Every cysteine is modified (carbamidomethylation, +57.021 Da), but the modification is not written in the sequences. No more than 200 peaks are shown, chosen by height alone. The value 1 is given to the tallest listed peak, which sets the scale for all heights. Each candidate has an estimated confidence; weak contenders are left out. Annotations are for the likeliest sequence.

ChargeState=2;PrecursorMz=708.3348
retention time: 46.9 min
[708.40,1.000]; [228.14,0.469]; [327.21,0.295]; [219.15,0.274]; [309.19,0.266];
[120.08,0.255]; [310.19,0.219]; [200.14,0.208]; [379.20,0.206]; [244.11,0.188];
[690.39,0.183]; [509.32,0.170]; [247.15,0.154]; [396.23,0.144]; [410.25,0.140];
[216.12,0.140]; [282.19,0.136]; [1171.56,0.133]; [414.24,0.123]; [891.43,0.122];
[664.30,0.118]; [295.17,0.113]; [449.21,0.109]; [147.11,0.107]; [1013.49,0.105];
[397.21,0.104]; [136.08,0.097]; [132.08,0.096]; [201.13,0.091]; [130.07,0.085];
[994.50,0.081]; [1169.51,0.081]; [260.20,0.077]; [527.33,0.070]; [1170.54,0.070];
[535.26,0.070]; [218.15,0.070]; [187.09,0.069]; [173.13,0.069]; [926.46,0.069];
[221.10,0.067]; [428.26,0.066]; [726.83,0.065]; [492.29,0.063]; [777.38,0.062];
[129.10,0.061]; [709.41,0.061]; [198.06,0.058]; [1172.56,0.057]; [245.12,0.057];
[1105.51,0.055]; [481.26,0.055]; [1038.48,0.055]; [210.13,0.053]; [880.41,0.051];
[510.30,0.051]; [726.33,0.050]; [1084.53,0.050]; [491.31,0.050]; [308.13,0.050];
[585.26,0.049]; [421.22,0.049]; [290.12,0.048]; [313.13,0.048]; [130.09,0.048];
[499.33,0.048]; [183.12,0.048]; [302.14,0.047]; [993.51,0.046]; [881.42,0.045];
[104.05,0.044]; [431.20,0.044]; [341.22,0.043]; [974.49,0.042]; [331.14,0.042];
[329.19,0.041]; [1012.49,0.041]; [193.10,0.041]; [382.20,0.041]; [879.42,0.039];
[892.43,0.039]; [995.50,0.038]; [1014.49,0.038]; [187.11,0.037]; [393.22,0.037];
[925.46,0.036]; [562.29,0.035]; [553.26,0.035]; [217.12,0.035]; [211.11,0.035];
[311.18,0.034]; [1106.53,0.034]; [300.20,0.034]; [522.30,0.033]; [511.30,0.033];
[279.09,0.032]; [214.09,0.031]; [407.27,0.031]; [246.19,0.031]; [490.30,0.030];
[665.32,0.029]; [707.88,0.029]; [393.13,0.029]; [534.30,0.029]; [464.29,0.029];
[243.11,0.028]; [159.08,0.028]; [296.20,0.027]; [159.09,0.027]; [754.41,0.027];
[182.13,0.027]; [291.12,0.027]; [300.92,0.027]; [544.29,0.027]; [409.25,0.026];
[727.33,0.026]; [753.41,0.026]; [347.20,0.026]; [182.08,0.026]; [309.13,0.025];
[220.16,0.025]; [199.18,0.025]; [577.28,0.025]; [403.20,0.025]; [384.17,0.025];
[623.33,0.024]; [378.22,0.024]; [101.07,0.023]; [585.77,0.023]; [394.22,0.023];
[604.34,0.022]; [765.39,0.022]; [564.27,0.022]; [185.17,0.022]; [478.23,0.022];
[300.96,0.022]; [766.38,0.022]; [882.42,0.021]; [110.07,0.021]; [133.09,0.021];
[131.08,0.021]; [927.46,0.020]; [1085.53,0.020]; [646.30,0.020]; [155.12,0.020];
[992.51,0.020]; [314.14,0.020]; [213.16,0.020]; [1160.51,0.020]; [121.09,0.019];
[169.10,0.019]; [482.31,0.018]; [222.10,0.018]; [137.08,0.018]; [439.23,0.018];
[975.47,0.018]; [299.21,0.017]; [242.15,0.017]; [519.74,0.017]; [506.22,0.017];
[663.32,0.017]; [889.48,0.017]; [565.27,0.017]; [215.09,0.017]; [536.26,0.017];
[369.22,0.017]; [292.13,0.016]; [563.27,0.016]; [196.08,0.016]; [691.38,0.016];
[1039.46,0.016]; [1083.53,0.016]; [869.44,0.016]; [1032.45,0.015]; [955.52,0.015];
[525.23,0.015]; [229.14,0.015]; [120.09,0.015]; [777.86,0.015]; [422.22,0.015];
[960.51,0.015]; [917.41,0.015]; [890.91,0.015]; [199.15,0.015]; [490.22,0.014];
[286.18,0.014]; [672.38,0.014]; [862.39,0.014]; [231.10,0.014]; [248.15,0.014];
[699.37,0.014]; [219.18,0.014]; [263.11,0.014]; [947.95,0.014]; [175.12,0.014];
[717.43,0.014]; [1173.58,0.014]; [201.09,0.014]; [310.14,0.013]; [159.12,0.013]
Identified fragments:
147.11 → y1 +K
218.15 → y2 +A
347.20 → y3 +E
478.23 → y4 +M
535.26 → y5 +G
664.30 → y6 +E
891.43 → y8 +NI
1038.48 → y9 +M(ox)
519.74 → y9^2
1169.51 → y10 +M
585.26 → y10^2
247.15 → b2 +FV
525.23 → b4 +MM(ox)
129.10 → y1-H2O
130.09 → y1-NH3
200.14 → y2-H2O
201.13 → y2-NH3
329.19 → y3-H2O
646.30 → y6-H2O
1105.51 → y10-CH4SO
553.26 → y10-CH4SO^2
219.15 → a2
393.13 → internal MM(ox)N
104.05 → M immonium
120.08 → F immonium
121.09 → F immonium 13C
220.16 → a2 13C
248.15 → b2 13C
536.26 → y5 13C
585.77 → y10^2 13C
First choice: FVMM(ox)NIEGMEAK (0.95)
Molecular formula: C60H98N14O19S3 | Monoisotopic mass: 1414.6295 Da | Error: +18.0 ppm | Bonds covered: 9 of 11 | Source protein: Valine--tRNA ligase (valS, A0A291C1F8) | Location: 583-594 | Species: Brochothrix thermosphacta | Order not fixed by the main ion series: F1-V2, N5-I6
Likely also present: GWSASGDGWTYVK/2 at m/z 707.33, with b2 244.11, y2 246.19, b3 331.14, y3 409.25, y4 510.30, y6 753.41, y9 1012.49, y10 1083.53

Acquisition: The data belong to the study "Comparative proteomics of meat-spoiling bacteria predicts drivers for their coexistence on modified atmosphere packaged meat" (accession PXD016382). Conditions of this sample: material: bacterial cells; medium: meat simulation medium; time: exponential growth phase. Protein cleavage by trypsin. Recorded with HCD fragmentation (instrument: Q Exactive HF-X).